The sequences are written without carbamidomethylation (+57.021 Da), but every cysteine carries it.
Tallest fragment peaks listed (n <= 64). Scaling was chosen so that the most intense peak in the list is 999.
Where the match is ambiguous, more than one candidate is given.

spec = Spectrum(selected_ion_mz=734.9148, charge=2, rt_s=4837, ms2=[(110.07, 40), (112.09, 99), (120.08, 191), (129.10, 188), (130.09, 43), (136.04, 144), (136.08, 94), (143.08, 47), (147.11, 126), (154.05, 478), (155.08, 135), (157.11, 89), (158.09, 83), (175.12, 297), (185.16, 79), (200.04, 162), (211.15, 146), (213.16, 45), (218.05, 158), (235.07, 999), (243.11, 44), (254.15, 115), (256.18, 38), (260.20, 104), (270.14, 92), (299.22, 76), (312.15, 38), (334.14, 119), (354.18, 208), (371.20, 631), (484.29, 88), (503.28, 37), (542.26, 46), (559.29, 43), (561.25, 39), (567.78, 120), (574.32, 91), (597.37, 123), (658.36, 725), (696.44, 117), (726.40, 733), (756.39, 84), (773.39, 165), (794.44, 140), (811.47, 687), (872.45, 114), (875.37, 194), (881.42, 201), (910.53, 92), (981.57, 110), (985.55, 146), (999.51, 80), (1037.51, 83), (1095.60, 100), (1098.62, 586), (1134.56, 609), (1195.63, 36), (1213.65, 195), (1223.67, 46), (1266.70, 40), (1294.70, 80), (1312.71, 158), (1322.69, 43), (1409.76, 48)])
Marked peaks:
  175.12 y1
  559.29 y5
  658.36 y6
  773.39 y7
  872.45 y8
  1098.62 y10
  1213.65 y11
  1312.71 y12
  256.18 b2
  371.20 b3
  484.29 b4
  597.37 b5
  696.44 b6
  811.47 b7
  910.53 b8
  981.57 b9
  1223.67 b11
  1294.70 b12
  157.11 y1-H2O
  158.09 y1-NH3
  542.26 y5-NH3
  1195.63 y11-H2O
  354.18 b3-NH3
  794.44 b7-NH3
  726.40 parent-NH3++
  185.16 int. LV-CO
  213.16 int. LV
  243.11 int. NQ
  112.09 immonium R-NH3
Candidates, best first:
1. RVDILVDVANQAR - very strong
Molecular formula: C62H109N21O20 | Monoisotopic mass: 1467.8158 Da | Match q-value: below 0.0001 | Organism: Mytilus edulis | Precursor neutral mass: 1467.815 Da | Residues whose order the peaks leave open: N10-Q11

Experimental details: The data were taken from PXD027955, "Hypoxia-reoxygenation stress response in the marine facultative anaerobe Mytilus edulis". The sample was obtained from Mytilus edulis. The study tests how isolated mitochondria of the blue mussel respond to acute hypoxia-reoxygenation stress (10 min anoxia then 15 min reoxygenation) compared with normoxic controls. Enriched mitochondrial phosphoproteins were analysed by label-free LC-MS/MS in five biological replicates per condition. Sample details: material: digestive gland mitochondria; extract: phosphoprotein enrichment; treatment: normoxic control. The proteins underwent trypsin digestion. Note that the instrument was Q Exactive.